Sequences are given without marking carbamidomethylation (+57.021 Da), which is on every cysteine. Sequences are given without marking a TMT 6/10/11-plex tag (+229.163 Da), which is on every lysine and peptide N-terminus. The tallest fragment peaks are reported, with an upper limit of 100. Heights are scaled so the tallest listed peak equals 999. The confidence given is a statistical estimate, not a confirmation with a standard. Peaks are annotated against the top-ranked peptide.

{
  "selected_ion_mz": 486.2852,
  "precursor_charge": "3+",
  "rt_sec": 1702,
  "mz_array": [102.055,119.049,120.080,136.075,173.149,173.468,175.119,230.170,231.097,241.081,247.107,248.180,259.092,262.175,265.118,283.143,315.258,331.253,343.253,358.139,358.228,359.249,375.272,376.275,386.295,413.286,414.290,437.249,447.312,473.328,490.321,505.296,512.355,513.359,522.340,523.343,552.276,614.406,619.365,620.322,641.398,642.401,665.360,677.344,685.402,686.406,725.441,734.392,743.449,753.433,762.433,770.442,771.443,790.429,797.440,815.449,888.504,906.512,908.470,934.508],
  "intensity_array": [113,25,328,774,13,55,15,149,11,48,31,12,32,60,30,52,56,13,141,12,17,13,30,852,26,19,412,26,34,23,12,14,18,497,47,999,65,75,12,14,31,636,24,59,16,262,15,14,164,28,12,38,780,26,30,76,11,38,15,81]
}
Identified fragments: 376.28 = y(1) +K, 523.34 = y(2) +F, 262.18 = y(2)++, 686.41 = y(3) +Y, 815.45 = y(4) +E, 343.25 = b(1) +I, 414.29 = b(2) +A, 513.36 = b(3) +V, 642.40 = b(4) +E, 771.44 = b(5) +E, 934.51 = b(6) +Y, 359.25 = y(1)-NH3, 797.44 = y(4)-H2O, 753.43 = b(5)-H2O, 315.26 = a(1), 386.30 = a(2), 614.41 = a(4), 743.45 = a(5), 906.51 = a(6), 231.10 = EE-CO internal, 241.08 = EE-H2O internal, 259.09 = EE internal, 102.06 = imm. E, 120.08 = imm. F, 136.08 = imm. Y, 230.17 = cleaved tag
Best candidate: IAVEEYFK
Certainty: 99%
PTMs: only the fixed ones | Chemical formula: C64[13C]8H111N11[15N]2O18 | Calculated mass: 1455.8379 Da | Error: -2.8 ppm | Explained intensity: 89% | Bonds covered: 7 of 7 | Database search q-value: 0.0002 | From protein: Sterol 24-C-methyltransferase (CTHT_0006340, G0RYD9) | Neutral mass: 1455.834 Da | Residues whose order the peaks leave open: none

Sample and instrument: Sampled organism(s): Thermochaetoides thermophila. The study asks how the thermophilic fungus Chaetomium thermophilum adapts to high temperature. Mycelia grown for 3 days at the minimum, optimum and maximum growth temperatures (30, 50 and 55 °C) were compared by TMT-labelled quantitative proteomics and HILIC-enriched N-glycoproteomics. Sample details: strain: CGMCC 3.17990; material: mycelium; medium: CCM medium; time: 3 days growth; temperature: 30, 50 and 55 °C mixed in one TMT set; fraction: 3. Digestion: trypsin. Instrument and fragmentation method: Q Exactive Plus, HCD.